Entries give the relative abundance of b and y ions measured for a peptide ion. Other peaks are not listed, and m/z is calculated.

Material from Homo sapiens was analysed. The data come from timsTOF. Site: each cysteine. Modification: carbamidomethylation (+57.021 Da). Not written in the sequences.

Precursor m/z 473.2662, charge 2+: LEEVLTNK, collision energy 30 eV
1) 243.134 = 34% (b2)
2) 261.156 = 33% (y2)
3) 362.203 = 100% (y3)
4) 372.177 = 40% (b3)
5) 471.245 = 21% (b4)
6) 475.287 = 60% (y4)
7) 574.356 = 57% (y5)
8) 685.377 = 36% (b6)
9) 703.398 = 86% (y6)
10) 799.420 = 29% (b7)
11) 832.441 = 80% (y7)

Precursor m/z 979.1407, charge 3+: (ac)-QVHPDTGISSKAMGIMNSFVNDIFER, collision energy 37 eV
1) 451.230 = 44% (y3)
2) 489.238 = 40% (b9++)
3) 564.314 = 21% (y4)
4) 620.801 = 45% (y10++)
5) 632.320 = 33% (b12++)
6) 679.341 = 70% (y5)
7) 697.840 = 55% (b13++)
8) 720.331 = 48% (b6)
9) 726.351 = 70% (b14++)
10) 782.893 = 100% (b15++)
11) 793.384 = 46% (y6)
12) 836.895 = 33% (y14++)
13) 848.413 = 33% (b16++)
14) 872.413 = 94% (y15++)
15) 892.452 = 50% (y7)
16) 905.435 = 26% (b17++)
17) 948.951 = 35% (b18++)
18) 1022.485 = 57% (b19++)
19) 1039.521 = 35% (y8)
20) 1072.019 = 52% (b20++)
21) 1126.553 = 35% (y9)
22) 1240.596 = 28% (y10)
23) 1243.096 = 33% (b23++)
24) 1263.633 = 27% (b12)
25) 1371.636 = 20% (y11)
26) 1394.673 = 21% (b13)
27) 1541.742 = 27% (y13)
28) 1564.779 = 24% (b15)
29) 1672.782 = 48% (y14)

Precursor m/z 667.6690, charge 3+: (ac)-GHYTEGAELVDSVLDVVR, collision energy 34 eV
1) 237.098 = 20% (b2)
2) 274.187 = 21% (y2)
3) 373.256 = 45% (y3)
4) 379.659 = 8% (b7++)
5) 400.162 = 13% (b3)
6) 444.180 = 26% (b8++)
7) 488.283 = 17% (y4)
8) 500.722 = 28% (b9++)
9) 501.209 = 20% (b4)
10) 501.285 = 33% (y9++)
11) 550.256 = 33% (b10++)
12) 601.367 = 73% (y5)
13) 607.770 = 30% (b11++)
14) 630.252 = 24% (b5)
15) 687.273 = 30% (b6)
16) 700.435 = 36% (y6)
17) 758.310 = 13% (b7)
18) 787.467 = 31% (y7)
19) 887.353 = 100% (b8)
20) 902.494 = 57% (y8)
21) 1000.437 = 32% (b9)
22) 1001.563 = 20% (y9)
23) 1099.505 = 28% (b10)
24) 1214.532 = 13% (b11)
25) 1243.689 = 16% (y11)
26) 1301.564 = 15% (b12)

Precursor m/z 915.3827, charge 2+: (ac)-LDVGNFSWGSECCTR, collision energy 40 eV
1) 271.129 = 29% (b2)
2) 370.197 = 37% (b3)
3) 427.219 = 47% (b4)
4) 436.197 = 41% (y3)
5) 541.262 = 50% (b5)
6) 596.228 = 43% (y4)
7) 688.330 = 83% (b6)
8) 725.271 = 33% (y5)
9) 775.362 = 20% (b7)
10) 812.303 = 45% (y6)
11) 869.324 = 100% (y7)
12) 961.441 = 29% (b8)
13) 1018.463 = 10% (b9)
14) 1055.403 = 17% (y8)
15) 1142.435 = 51% (y9)
16) 1234.537 = 15% (b11)
17) 1289.504 = 26% (y10)
18) 1403.547 = 18% (y11)
19) 1460.568 = 17% (y12)

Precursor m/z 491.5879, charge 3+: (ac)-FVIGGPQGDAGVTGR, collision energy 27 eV
1) 366.685 = 53% (y8++)
2) 479.241 = 27% (y10++)
3) 489.278 = 49% (y5)
4) 507.752 = 79% (y11++)
5) 560.315 = 16% (y6)
6) 675.342 = 48% (y7)
7) 732.363 = 19% (y8)
8) 798.414 = 100% (b8)
9) 957.475 = 24% (y10)

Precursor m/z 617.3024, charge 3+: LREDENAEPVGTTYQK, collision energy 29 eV
1) 270.192 = 6% (b2)
2) 275.171 = 16% (y2)
3) 379.177 = 29% (b6++)
4) 399.235 = 19% (b3)
5) 414.696 = 59% (b7++)
6) 438.235 = 28% (y3)
7) 447.240 = 88% (y8++)
8) 479.217 = 22% (b8++)
9) 514.262 = 59% (b4)
10) 527.744 = 21% (b9++)
11) 539.282 = 14% (y4)
12) 547.280 = 11% (y10++)
13) 577.278 = 16% (b10++)
14) 640.330 = 22% (y5)
15) 643.305 = 32% (b5)
16) 656.312 = 11% (b12++)
17) 697.352 = 85% (y6)
18) 757.348 = 64% (b6)
19) 796.420 = 23% (y7)
20) 828.385 = 86% (b7)
21) 893.473 = 98% (y8)
22) 957.427 = 100% (b8)
23) 1022.515 = 12% (y9)
24) 1093.552 = 14% (y10)
25) 1153.548 = 10% (b10)
26) 1210.570 = 7% (b11)

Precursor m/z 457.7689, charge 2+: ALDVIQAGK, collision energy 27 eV
1) 204.134 = 23% (y2)
2) 275.171 = 19% (y3)
3) 300.155 = 29% (b3)
4) 399.224 = 19% (b4)
5) 403.230 = 23% (y4)
6) 512.308 = 8% (b5)
7) 516.314 = 53% (y5)
8) 615.382 = 42% (y6)
9) 640.366 = 12% (b6)
10) 711.404 = 5% (b7)
11) 730.409 = 100% (y7)
12) 843.493 = 13% (y8)

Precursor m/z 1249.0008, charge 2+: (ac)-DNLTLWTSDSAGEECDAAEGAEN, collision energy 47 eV
1) 262.103 = 55% (y2)
2) 333.140 = 33% (y3)
3) 390.162 = 100% (y4)
4) 486.219 = 60% (b4)
5) 519.205 = 27% (y5)
6) 590.242 = 51% (y6)
7) 599.304 = 47% (b5)
8) 661.279 = 39% (y7)
9) 776.306 = 54% (y8)
10) 785.383 = 64% (b6)
11) 886.430 = 51% (b7)
12) 936.336 = 36% (y9)
13) 1065.379 = 22% (y10)
14) 1088.490 = 48% (b9)
15) 1175.521 = 30% (b10)
16) 1251.443 = 33% (y12)
17) 1409.512 = 18% (y14)
18) 1432.623 = 21% (b13)

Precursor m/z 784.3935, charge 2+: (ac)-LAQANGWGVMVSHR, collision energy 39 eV
1) 227.139 = 37% (b2)
2) 312.178 = 44% (y2)
3) 355.198 = 30% (b3)
4) 399.210 = 100% (y3)
5) 426.235 = 63% (b4)
6) 498.278 = 55% (y4)
7) 540.278 = 40% (b5)
8) 597.299 = 61% (b6)
9) 629.319 = 68% (y5)
10) 728.387 = 24% (y6)
11) 783.378 = 20% (b7)
12) 785.409 = 83% (y7)
13) 840.400 = 35% (b8)
14) 939.468 = 19% (b9)
15) 971.488 = 19% (y8)
16) 1028.509 = 32% (y9)
17) 1070.509 = 35% (b10)
18) 1142.552 = 25% (y10)
19) 1169.577 = 22% (b11)
20) 1213.589 = 30% (y11)
21) 1341.648 = 14% (y12)
22) 1412.685 = 31% (y13)

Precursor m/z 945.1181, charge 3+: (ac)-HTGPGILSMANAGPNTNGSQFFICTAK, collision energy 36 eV
1) 218.150 = 46% (y2)
2) 435.199 = 48% (b4)
3) 468.734 = 74% (b9++)
4) 479.228 = 100% (y4)
5) 504.253 = 33% (b10++)
6) 561.274 = 57% (b11++)
7) 579.784 = 21% (y10++)
8) 592.312 = 17% (y5)
9) 596.793 = 46% (b12++)
10) 605.304 = 39% (b6)
11) 687.330 = 20% (y12++)
12) 718.388 = 34% (b7)
13) 739.381 = 30% (y6)
14) 781.375 = 45% (b16++)
15) 792.877 = 39% (y14++)
16) 805.420 = 17% (b8)
17) 821.388 = 54% (y15++)
18) 838.396 = 47% (b17++)
19) 856.907 = 15% (y16++)
20) 866.907 = 20% (b18++)
21) 886.449 = 28% (y7)
22) 910.423 = 34% (b19++)
23) 913.928 = 68% (y17++)
24) 936.461 = 16% (b9)
25) 974.453 = 41% (b20++)
26) 1007.498 = 28% (b10)
27) 1014.508 = 21% (y8)
28) 1047.987 = 30% (b21++)
29) 1058.483 = 39% (y20++)
30) 1121.521 = 28% (b22++)
31) 1121.541 = 39% (b11)
32) 1158.561 = 16% (y10)
33) 1171.567 = 35% (y22++)
34) 1178.063 = 20% (b23++)
35) 1192.578 = 15% (b12)
36) 1249.599 = 26% (b13)
37) 1272.604 = 21% (y11)
38) 1277.115 = 32% (y25++)
39) 1344.121 = 35% (b26++)
40) 1346.652 = 21% (b14)
41) 1373.652 = 16% (y12)
42) 1460.695 = 20% (b15)
43) 1641.769 = 30% (y15)

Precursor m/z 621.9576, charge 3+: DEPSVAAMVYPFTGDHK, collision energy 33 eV
1) 245.077 = 17% (b2)
2) 284.172 = 31% (y2)
3) 401.198 = 41% (y7++)
4) 456.220 = 73% (y4)
5) 482.730 = 42% (y8++)
6) 532.264 = 28% (y9++)
7) 557.268 = 21% (y5)
8) 597.784 = 55% (y10++)
9) 599.267 = 19% (b6)
10) 670.304 = 14% (b7)
11) 704.336 = 57% (y6)
12) 718.356 = 33% (y13++)
13) 801.345 = 17% (b8)
14) 801.389 = 100% (y7)
15) 810.398 = 31% (y15++)
16) 900.413 = 31% (b9)
17) 964.452 = 19% (y8)
18) 1063.476 = 17% (b10)
19) 1063.521 = 41% (y9)
20) 1194.561 = 22% (y10)
21) 1265.598 = 13% (y11)
22) 1336.635 = 27% (y12)